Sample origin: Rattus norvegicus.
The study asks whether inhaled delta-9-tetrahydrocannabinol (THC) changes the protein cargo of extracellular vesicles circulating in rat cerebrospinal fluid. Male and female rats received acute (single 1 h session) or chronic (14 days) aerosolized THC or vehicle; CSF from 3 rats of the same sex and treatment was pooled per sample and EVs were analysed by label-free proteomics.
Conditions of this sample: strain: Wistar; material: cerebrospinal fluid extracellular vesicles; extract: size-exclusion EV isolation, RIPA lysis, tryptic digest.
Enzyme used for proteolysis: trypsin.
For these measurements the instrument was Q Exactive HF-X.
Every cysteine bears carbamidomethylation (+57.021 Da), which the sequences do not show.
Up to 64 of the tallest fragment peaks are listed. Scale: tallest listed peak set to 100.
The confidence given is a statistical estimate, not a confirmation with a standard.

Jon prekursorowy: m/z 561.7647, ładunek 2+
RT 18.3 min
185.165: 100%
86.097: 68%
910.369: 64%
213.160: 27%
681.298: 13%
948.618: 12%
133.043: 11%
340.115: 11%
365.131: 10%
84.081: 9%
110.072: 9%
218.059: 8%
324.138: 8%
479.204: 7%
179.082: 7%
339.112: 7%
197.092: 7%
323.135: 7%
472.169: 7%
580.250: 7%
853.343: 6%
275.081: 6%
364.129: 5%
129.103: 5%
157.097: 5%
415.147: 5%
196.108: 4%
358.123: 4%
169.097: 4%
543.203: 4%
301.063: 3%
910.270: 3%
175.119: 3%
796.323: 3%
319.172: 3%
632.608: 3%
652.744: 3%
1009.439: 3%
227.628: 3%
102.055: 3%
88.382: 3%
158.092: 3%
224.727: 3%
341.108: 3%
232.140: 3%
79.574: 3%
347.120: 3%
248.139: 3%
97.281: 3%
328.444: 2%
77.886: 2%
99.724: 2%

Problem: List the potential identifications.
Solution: LVGGDTTCSGR (0.99)

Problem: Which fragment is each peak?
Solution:
ion	m/z
a2	185.165
Imm-L/I	86.097
y9	910.369
b2	213.160
y6	681.298
Imm-C(cam)	133.043
y4	479.204
y5	580.250
y8	853.343
internal-VG-28	129.103
internal-VG	157.097
y1	175.119
y7	796.323
y3	319.172
y10	1009.439
y1-17	158.092
y2	232.140

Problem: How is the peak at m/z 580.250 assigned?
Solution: You are looking at y5 at m/z 580.250, which corresponds to the last 5 residues (TCSGR), charge 1+.

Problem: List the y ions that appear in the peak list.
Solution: y1, y2, y3, y4, y5, y6, y7, y8, y9 and y10.